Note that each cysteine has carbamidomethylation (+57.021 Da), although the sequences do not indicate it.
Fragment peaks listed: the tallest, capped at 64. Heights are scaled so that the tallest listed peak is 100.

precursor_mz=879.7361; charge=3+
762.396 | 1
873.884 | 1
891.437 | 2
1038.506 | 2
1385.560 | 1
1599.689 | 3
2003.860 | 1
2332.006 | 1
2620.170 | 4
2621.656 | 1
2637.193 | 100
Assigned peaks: 762.396 is y7; 873.884 is b13²⁺; 891.437 is y8; 1038.506 is y9; 1385.560 is b11; 1599.689 is b12; 2003.860 is b15; 2637.193 is p
Peptide: LAETHQQECCQK(hib)FEQLSESAK (prob. 35%)
Observed mass: 2636.186 Da

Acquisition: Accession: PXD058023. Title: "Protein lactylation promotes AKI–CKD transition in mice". Taxonomy: Mus musculus. Recorded for this sample: material: kidney. The enzyme used for digestion was trypsin. Acquisition instrument: timsTOF Pro. Note that fragments of known charge are reported as if singly charged.